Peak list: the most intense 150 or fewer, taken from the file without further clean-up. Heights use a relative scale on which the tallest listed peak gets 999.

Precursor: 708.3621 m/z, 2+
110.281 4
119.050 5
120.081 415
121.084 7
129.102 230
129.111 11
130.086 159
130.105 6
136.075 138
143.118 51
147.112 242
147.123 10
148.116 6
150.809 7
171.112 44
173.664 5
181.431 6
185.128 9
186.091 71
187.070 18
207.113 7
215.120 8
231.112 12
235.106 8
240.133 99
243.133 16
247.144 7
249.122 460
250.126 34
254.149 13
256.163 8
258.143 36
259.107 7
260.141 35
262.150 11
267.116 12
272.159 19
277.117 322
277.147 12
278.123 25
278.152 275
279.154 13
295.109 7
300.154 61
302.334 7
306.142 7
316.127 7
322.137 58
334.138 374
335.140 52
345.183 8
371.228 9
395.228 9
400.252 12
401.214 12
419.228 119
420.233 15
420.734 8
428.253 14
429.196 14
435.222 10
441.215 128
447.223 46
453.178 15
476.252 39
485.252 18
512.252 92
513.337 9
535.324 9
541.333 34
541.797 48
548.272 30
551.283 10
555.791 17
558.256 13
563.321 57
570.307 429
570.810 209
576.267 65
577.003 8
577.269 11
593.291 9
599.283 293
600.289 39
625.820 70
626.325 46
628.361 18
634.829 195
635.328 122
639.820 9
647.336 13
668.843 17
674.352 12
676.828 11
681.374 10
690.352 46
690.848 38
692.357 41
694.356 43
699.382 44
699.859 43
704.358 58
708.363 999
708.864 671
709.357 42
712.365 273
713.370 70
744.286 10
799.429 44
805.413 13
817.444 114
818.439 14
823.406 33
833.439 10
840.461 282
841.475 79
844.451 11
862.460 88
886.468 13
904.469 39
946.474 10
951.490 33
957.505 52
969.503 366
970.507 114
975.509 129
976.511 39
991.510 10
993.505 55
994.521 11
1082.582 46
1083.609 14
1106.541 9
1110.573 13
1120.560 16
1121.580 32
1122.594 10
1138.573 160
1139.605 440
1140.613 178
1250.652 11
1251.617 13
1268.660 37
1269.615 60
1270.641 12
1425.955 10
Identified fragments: 708.36 = prec^2, 708.86 = prec^2 13C, 249.12 = a2, 1139.61 = y10, 570.31 = y10^2, 120.08 = immonium F, 334.14 = b3, 969.50 = y8, 277.12 = b2, 599.28 = y5, 840.46 = y7, 278.15 = y2, 712.37 = y6, 147.11 = y1, 129.10 = y1-H2O, 570.81 = y10^2 13C, 634.83 = y11^2, 1140.61 = y10 13C, 1138.57 = b10, 130.09 = y1-NH3, 136.08 = immonium Y, 975.51 = b9, 441.22 = y3, 635.33 = y11^2 13C, 419.23 = a4, 970.51 = y8 13C, 817.44 = b7, 240.13 = int(EK-H2O), 512.25 = y4, 713.37 = y6 13C, 625.82 = y11-H2O^2, 576.27 = b5, 300.15 = int(EGL), 1269.62 = b11, 322.14 = int(SAY), 704.36 = b6, 957.51 = b9-H2O, 335.14 = b3 13C, 143.12 = int(GL-CO), 541.80 = y9^2, 447.22 = b4, 1082.58 = y9, 626.33 = y11-H2O^2 13C, 171.11 = int(GL), 799.43 = b7-H2O, 694.36 = y6-H2O, 476.25 = y8-H2O^2, 904.47 = b8, 600.29 = y5 13C, 976.51 = b9 13C, 1268.66 = y11, 258.14 = int(EK), 260.14 = y2-H2O, 250.13 = a2 13C, 951.49 = y8-H2O, 548.27 = a5, 278.12 = b2 13C, 272.16 = int(ISA), 485.25 = y8^2, 187.07 = int(EG), 1120.56 = b10-H2O, 243.13 = int(LE), 420.23 = a4 13C, 453.18 = int(SAYM), 429.20 = int(EGLE), 886.47 = b8-H2O, 279.15 = y2 13C, 254.15 = int(ISA-H2O), 1110.57 = a10, 558.26 = b5-H2O, 400.25 = int(KISA), 267.12 = int(YM-CO), 577.27 = b5 13C, 435.22 = int(ISAY), 371.23 = int(LEK), 235.11 = int(AY), 207.11 = int(AY-CO), 295.11 = int(YM), 259.11 = b2-H2O, 316.13 = b3-H2O, 121.08 = immonium F 13C, 306.14 = a3, 130.11 = y1-H2O 13C, 148.12 = y1 13C
Possible peptides: {"FEGLEKISAYMK": 0.99}
Modifications: none
Formula: C65H102N14O19S
Theoretical neutral mass: 1414.7166 Da
Explained intensity: 89%
Bonds covered: 11 of 11
Measured neutral mass: 1414.710 Da
Order not fixed by the main ion series: none

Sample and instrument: The sample was sourced from Homo sapiens. Proteolytic enzyme: trypsin. Fragmentation method: HCD.